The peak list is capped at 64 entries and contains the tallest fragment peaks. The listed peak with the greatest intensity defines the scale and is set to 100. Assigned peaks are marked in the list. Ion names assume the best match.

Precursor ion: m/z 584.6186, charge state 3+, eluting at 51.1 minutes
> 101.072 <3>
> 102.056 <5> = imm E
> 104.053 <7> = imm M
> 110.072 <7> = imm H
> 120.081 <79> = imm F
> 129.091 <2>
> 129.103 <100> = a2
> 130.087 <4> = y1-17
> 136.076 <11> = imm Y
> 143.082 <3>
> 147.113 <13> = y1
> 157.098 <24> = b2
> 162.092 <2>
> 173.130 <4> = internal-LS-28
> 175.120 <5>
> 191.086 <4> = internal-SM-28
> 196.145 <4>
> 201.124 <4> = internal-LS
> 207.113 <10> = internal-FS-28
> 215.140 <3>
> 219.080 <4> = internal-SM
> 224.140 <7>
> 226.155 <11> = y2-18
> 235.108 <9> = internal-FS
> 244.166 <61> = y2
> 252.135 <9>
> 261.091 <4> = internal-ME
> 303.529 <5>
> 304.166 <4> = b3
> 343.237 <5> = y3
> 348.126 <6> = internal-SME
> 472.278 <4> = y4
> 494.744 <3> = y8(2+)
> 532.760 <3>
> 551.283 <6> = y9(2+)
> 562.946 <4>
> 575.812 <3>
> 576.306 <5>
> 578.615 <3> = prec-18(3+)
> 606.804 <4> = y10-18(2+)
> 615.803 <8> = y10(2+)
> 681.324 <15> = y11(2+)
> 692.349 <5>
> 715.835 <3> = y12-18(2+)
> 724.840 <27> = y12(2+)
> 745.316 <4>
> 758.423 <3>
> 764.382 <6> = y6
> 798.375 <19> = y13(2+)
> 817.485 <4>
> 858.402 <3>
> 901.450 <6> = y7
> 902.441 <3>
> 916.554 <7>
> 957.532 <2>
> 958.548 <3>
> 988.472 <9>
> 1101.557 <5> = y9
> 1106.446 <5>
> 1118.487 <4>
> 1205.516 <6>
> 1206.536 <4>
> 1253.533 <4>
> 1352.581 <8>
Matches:
1. GVFSMELSHYEEVPK 0.99
Chemical formula: C79H118N18O25S
Calculated monoisotopic mass: 1750.8236 Da
Share of listed intensity explained: 79%
Bond coverage: 12 of 14
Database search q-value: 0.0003
Neutral mass: 1750.834 Da

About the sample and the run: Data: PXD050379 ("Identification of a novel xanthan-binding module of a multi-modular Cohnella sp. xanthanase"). Biological source: Cohnella sp. Conditions of this sample: strain: 56 VKM B-36720; genome: JAZDQE000000000; material: culture supernatant (secretome); extract: in-gel tryptic digest. Digestion enzyme: trypsin. Precursors were fragmented using HCD; instrument: Q Exactive HF.